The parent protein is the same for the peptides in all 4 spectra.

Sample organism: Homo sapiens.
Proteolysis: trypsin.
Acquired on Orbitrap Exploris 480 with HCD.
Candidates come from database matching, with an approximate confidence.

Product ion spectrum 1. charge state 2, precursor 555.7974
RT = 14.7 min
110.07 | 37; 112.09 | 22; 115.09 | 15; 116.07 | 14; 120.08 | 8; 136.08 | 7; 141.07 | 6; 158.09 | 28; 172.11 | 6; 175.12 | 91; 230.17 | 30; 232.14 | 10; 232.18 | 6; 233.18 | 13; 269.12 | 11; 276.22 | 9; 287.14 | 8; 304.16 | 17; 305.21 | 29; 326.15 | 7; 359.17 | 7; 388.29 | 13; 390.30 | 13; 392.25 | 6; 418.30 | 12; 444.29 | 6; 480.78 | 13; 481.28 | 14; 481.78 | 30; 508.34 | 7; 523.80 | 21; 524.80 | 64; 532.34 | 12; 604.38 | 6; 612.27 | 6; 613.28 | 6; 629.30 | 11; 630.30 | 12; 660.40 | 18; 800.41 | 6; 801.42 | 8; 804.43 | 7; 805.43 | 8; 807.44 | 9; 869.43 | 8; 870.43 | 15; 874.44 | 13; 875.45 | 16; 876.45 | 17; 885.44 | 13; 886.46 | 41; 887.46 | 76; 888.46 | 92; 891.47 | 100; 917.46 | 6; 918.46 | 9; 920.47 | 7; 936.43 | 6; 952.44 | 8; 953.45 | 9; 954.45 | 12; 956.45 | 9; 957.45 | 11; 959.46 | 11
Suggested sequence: (+304.21)-LGGAGM(+15.99)ER
Estimated probability: 0.99
Other contenders: none in contention
Matched peaks: 112.09 [Imm-R-17] | 158.09 [y1-17] | 175.12 [y1] | 287.14 [y2-17] | 304.16 [y2] | 305.21 [whole tag] | 390.30 [a1] | 418.30 [b1] | 523.80 [precursor-64^2] | 532.34 [b3] | 629.30 [y7-64] | 660.40 [b5] | 807.44 [b6] | 918.46 [b7-18]

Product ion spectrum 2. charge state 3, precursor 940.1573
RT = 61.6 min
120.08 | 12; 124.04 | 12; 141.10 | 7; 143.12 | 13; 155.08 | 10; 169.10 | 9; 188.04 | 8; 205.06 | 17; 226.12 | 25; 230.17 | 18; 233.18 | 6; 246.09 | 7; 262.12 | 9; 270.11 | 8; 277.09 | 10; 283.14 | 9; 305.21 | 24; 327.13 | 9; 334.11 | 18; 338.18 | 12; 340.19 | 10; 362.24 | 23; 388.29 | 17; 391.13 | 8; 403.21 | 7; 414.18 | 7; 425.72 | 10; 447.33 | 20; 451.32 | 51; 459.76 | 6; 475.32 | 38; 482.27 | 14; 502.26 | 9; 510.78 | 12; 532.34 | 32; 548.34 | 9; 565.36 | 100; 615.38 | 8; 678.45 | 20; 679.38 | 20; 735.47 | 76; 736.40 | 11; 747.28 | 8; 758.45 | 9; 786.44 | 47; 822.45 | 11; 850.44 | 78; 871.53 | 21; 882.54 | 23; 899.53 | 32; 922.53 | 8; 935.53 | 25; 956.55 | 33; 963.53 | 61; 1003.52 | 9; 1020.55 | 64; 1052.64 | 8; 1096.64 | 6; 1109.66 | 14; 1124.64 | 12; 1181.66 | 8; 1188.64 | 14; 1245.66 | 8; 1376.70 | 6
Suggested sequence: (+304.21)-GIGM(+15.99)GNIGPAGMGM(+15.99)EGIGFGINK(+304.21)
Estimated probability: 0.85
Other contenders: (+304.21)-GIGM(+15.99)GNIGPAGM(+15.99)GMEGIGFGINK(+304.21) (prob. 0.10)
These differ only in where the modification sits.
Matched peaks for the first candidate: 120.08 [Imm-F] | 141.10 [internal PA-28] | 155.08 [internal GP] | 169.10 [internal PA] | 205.06 [internal GM(+15.99)] | 226.12 [internal GPA] | 246.09 [internal GMG] | 262.12 [internal GFG] | 277.09 [internal M(+15.99)E] | 283.14 [internal GPAG] | 305.21 [whole tag] | 334.11 [internal GM(+15.99)E] | 362.24 [b1] | 391.13 [internal GM(+15.99)EG] | 414.18 [internal PAGMG] | 447.33 [a2] | 451.32 [y1] | 475.32 [b2] | 532.34 [b3] | 548.34 [y2-17] | 565.36 [y2] | 615.38 [b4-64] | 678.45 [y3] | 679.38 [b4] | 735.47 [y4] | 736.40 [b5] | 786.44 [b6-64] | 822.45 [a6] | 850.44 [b6] | 882.54 [y5] | 899.53 [b7-64] | 922.53 [y6-17] | 935.53 [a7] | 956.55 [b8-64] | 963.53 [b7] | 1003.52 [b8-17] | 1020.55 [b8] | 1052.64 [y7] | 1109.66 [y8] | 1124.64 [b10-64] | 1181.66 [b11-64] | 1188.64 [b10] | 1245.66 [b11] | 1376.70 [b12]

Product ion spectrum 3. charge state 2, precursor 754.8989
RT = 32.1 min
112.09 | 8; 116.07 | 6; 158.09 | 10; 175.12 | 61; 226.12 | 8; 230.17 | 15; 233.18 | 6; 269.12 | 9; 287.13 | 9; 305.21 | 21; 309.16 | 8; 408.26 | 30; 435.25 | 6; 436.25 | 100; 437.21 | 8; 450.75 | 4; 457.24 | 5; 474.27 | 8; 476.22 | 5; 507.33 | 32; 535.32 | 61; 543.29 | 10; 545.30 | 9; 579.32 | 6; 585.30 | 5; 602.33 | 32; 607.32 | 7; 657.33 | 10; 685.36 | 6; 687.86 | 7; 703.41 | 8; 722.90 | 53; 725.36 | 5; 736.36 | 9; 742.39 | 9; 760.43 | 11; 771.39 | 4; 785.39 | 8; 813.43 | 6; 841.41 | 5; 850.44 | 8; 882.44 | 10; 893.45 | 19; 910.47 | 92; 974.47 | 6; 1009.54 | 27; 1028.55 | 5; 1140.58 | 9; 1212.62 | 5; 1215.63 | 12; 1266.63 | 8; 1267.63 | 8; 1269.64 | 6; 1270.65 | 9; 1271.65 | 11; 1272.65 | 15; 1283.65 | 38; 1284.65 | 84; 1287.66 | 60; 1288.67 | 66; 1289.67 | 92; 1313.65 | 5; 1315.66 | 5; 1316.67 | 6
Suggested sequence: (+304.21)-MVPAGM(+15.99)GAGLER
Estimated probability: 0.99
Other contenders: none in contention
Matched peaks: 112.09 [Imm-R-17] | 158.09 [y1-17] | 175.12 [y1] | 226.12 [internal PAG] | 287.13 [y2-17] | 305.21 [whole tag] | 408.26 [a1] | 436.25 [b1] | 457.24 [y4-17] | 474.27 [y4] | 507.33 [a2] | 535.32 [b2] | 545.30 [y5] | 585.30 [y6-17] | 602.33 [y6] | 685.36 [y7-64] | 703.41 [b4] | 722.90 [precursor-64^2] | 742.39 [y8-64] | 760.43 [b5] | 910.47 [y10-64] | 974.47 [y10] | 1009.54 [y11-64] | 1028.55 [b9-64] | 1316.67 [b11-18]

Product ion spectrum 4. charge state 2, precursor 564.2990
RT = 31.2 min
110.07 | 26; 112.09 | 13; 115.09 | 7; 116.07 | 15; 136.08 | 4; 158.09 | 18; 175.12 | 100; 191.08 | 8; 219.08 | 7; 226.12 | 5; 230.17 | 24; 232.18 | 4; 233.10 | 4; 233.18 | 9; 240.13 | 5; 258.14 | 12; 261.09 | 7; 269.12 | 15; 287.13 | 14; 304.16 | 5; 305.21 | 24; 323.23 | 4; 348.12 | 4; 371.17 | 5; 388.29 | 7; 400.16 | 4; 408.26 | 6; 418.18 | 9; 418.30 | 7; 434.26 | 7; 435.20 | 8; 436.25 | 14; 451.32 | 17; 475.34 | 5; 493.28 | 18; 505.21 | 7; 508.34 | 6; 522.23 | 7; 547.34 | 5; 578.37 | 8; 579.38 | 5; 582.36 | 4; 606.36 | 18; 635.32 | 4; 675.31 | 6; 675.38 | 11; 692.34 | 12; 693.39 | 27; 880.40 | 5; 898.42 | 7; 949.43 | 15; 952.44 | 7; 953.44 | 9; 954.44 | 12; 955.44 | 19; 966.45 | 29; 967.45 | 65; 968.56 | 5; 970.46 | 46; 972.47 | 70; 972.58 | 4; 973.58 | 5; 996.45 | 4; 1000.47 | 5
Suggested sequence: (+304.21)-MGLSMER
Estimated probability: 0.99
Other contenders: none in contention
Matched peaks: 112.09 [Imm-R-17] | 158.09 [y1-17] | 175.12 [y1] | 240.13 [internal GLS-18] | 258.14 [internal GLS] | 287.13 [y2-17] | 304.16 [y2] | 305.21 [whole tag] | 348.12 [internal SME] | 408.26 [a1] | 418.18 [y3-17] | 435.20 [y3] | 436.25 [b1] | 493.28 [b2] | 505.21 [y4-17] | 522.23 [y4] | 578.37 [a3] | 606.36 [b3] | 635.32 [y5] | 675.31 [y6-17] | 675.38 [b4-18] | 692.34 [y6] | 693.39 [b4]

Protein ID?
Heterogeneous nuclear ribonucleoprotein M (HNRNPM, P52272).

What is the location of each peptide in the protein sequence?
GIGMGNIGPAGMGMEGIGFGINK (323-345), LGGAGMER (411-418), MGLSMER (525-531), MVPAGMGAGLER (532-543).

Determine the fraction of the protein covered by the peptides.
covered=50; length=730 residues; coverage=7%